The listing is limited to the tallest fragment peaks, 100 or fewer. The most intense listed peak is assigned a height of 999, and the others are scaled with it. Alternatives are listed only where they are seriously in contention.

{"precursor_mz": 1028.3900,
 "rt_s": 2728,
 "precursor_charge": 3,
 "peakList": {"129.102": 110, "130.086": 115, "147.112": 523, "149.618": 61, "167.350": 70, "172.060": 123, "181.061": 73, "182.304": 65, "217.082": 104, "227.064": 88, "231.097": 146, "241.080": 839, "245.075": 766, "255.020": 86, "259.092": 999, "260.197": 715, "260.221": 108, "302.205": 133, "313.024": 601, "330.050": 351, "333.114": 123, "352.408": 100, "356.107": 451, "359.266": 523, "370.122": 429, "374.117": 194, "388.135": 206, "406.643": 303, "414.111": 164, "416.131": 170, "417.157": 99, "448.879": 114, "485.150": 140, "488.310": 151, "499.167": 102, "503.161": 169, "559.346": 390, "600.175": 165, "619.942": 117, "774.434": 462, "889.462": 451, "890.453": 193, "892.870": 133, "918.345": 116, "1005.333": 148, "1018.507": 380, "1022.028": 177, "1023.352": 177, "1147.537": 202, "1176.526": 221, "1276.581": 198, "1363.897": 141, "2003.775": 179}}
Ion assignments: [(147.112, "y1 +K"), (260.197, "y2 +L"), (359.266, "y3 +V"), (488.310, "y4 +E"), (559.346, "y5 +A"), (774.434, "y7 +SQ"), (889.462, "y8 +D"), (1018.507, "y9 +E"), (1147.537, "y10 +E"), (1276.581, "y11 +E"), (172.060, "b1 +(+42.01)-E"), (416.131, "b3 +ED"), (129.102, "y1-H2O"), (130.086, "y1-NH3"), (388.135, "a3"), (356.107, "internal EDE-H2O"), (374.117, "internal EDE"), (503.161, "internal EDEE")]
Candidate sequences:
1. (+42.01)-EEDEEEEEDDEEEEEEEDSQAEVLK (99%)
Molecular formula: C121H179N27O67
Monoisotopic mass: 3082.1430 Da
Precursor mass error: +1.7 ppm
Backbone bonds with an ion: 12 of 24
Protein's organism: Homo sapiens
Neutral mass: 3082.148 Da
Stretches of unproven order: E2-D3, E4-E14, S19-Q20

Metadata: This sample is of Homo sapiens origin. The proteins underwent trypsin digestion. Fragmentation mode: HCD.